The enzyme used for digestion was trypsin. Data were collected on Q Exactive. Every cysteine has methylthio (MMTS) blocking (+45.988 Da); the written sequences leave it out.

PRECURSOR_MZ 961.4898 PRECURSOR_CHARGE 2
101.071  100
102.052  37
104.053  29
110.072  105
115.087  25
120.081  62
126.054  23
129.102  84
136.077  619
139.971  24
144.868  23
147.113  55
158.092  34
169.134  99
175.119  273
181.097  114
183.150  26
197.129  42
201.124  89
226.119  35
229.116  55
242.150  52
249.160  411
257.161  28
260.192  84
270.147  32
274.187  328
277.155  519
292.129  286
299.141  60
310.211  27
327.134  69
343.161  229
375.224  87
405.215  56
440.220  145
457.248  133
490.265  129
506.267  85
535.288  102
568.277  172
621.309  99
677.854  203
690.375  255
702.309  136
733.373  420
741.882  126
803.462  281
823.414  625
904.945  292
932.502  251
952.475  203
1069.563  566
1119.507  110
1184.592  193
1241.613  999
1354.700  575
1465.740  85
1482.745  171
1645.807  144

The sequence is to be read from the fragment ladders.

The precursor ion (m/z 961.4898, charge 2+) has a neutral mass of 1920.965 Da.

The y series goes from the C-terminus, and its starting value is water plus a proton (19.018):
y1 175.119: +156.101 = R
y2 274.187: +99.068 = V
y4 490.265: +216.078 = a gap (could be D + T, or E + S, in either order)
y6 690.375: +200.110 = a gap (could be L/I + S, or T + V, in either order)
y7 803.462: +113.087 = L/I
y8 932.502: +129.040 = E
y9 1069.563: +137.061 = H
y10 1184.592: +115.029 = D
y11 1241.613: +57.021 = G
y12 1354.700: +113.087 = L/I
y13 1482.745: +128.045 = Q
y14 1645.807: +163.062 = Y
Gap between the last y ion and the whole peptide (MH+): 276.17 = a gap (could be L/I + Y, in either order)

Starting from a proton (1.007), the b series reads from the N-terminus:
b2 277.155: +276.148 = a gap (could be L/I + Y, in either order)
b3 440.220: +163.065 = Y
b4 568.277: +128.057 = Q
b? 1119.507: +551.230 = residues not identified by this step

The steps fix [276.148]YQLGDHEL[200.110][216.078]VR, where a mass stands for residues that they leave open. Mass does not tell L from I, so L stands for either.

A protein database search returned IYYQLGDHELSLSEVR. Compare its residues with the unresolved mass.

276.148: IY, 276.147 by calculation
200.110: SL, 200.116 by calculation
216.078: SE, 216.075 by calculation
Peptide mass: 1920.958 Da (calculated).

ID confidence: firm, 99%
Peak labels: 175.12 is y1, 274.19 is y2, 490.27 is y4, 690.38 is y6, 803.46 is y7, 932.50 is y8, 1069.56 is y9, 535.29 is y9++, 1184.59 is y10, 1241.61 is y11, 621.31 is y11++, 1354.70 is y12, 677.85 is y12++, 1482.75 is y13, 741.88 is y13++, 1645.81 is y14, 823.41 is y14++, 904.95 is y15++, 277.16 is b2, 440.22 is b3, 568.28 is b4, 1119.51 is b9, 158.09 is y1-NH3, 257.16 is y2-NH3, 1465.74 is y13-NH3, 733.37 is y13-NH3++, 249.16 is a2, 952.48 is precursor-H2O++, 201.12 is int. LS, 229.12 is int. EV, 242.15 is int. QL, 292.13 is int. YQ, 299.14 is int. YY-CO, 327.13 is int. YY, 405.22 is int. YQL, 101.07 is immonium Q, 110.07 is immonium H, 136.08 is immonium Y